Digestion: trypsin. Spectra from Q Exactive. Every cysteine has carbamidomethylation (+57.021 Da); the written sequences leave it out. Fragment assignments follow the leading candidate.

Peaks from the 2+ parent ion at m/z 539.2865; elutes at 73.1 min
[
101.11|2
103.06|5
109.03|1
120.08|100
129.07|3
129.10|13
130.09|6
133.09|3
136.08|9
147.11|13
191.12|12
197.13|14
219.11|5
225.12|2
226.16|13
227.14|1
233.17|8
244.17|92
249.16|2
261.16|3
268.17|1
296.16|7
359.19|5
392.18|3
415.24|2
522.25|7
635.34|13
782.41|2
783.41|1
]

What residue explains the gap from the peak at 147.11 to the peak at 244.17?
The gap comes to 97.06. The residue that fits is proline (P), residue mass 97.05.

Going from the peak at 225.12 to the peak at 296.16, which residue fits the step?
Peak-to-peak difference 71.04; matches alanine (A), residue mass 71.04.

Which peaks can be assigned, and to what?
120.08 imm F | 244.17 y2 | 197.13 a2 | 129.10 y1-H2O | 147.11 y1 | 635.34 y5 | 226.16 y2-H2O | 191.12 AF-CO internal | 136.08 imm Y | 233.17 FL-CO internal | 296.16 b3 | 522.25 y4 | 130.09 y1-NH3 | 359.19 y3 | 219.11 AF internal | 261.16 FL internal | 392.18 LYD internal | 225.12 b2 | 101.11 imm K | 782.41 y6 | 268.17 a3 | 227.14 y2-NH3

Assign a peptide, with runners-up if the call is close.
  [Gln->pyro-Glu]-QIAFLYDPK - 0.99

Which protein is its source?
VOC domain-containing protein (HMPREF9195_01523, A0AA87NQT1, Treponema medium), residues 39 to 47.